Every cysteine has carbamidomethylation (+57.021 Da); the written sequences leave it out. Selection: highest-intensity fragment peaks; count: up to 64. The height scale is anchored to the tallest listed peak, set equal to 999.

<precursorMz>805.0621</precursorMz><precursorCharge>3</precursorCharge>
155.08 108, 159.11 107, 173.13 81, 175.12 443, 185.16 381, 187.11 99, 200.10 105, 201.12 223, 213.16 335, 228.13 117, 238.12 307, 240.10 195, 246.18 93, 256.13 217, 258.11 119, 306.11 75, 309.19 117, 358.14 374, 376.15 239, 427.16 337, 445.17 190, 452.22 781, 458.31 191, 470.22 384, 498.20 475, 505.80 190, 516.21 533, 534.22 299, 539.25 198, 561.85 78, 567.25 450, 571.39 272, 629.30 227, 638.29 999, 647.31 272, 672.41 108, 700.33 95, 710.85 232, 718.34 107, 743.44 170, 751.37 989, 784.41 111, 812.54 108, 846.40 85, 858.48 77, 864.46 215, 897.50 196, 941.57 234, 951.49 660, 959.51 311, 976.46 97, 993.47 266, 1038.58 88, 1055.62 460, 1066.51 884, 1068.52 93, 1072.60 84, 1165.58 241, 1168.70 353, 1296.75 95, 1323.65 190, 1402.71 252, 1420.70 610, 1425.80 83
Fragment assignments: 155.08 -> int(PG) | 175.12 -> y1 | 200.10 -> int(AQ) | 201.12 -> a2 | 238.12 -> int(PGT-H2O) | 256.13 -> int(PGT) | 306.11 -> int(M(+15.99)SA) | 358.14 -> b3-H2O | 376.15 -> b3 | 445.17 -> b4-H2O | 452.22 -> y3 | 470.22 -> b5-CH4SO | 516.21 -> b5-H2O | 534.22 -> b5 | 567.25 -> y4 | 629.30 -> b6-H2O | 638.29 -> y5 | 647.31 -> b6 | 700.33 -> b7-H2O | 710.85 -> y13^2 | 718.34 -> b7 | 751.37 -> y6 | 846.40 -> b8 | 864.46 -> y7 | 951.49 -> y8 | 993.47 -> b9 | 1066.51 -> y9 | 1165.58 -> y10 | 1323.65 -> y12 | 1420.70 -> y13
Call: EVM(+15.99)SAIAQFPGTVDSILADYNR (near certain, 99%)
Modified residues: oxidation on M3
Formula: C105H165N27O36S
Calculated monoisotopic mass: 2412.1631 Da
Mass error: +0.6 ppm
Bond coverage: 16 of 21
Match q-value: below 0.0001
Taxon: Pseudomonas aeruginosa
Order not shown by the fragments: E1-M3, S4-A5, G11-T12, Y20-N21
Probable co-eluting peptide: VLAESGLNIIAATSLTDAAQQVVK, charge 3, m/z 804.78; its peaks: 213.16 -> b2 | 246.18 -> y2 | 672.41 -> y6 | 743.44 -> y7 | 897.50 -> b9 | 959.51 -> y9 | 1072.60 -> y10

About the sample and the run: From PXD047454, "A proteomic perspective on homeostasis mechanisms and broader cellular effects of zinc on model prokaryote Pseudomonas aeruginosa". The sample comes from Pseudomonas aeruginosa PAO1. Recorded for this sample: material: cells; medium: M9 minimal medium; time: 16 h (mid-log phase). The peptides result from digestion with trypsin. Spectrometer: Q Exactive.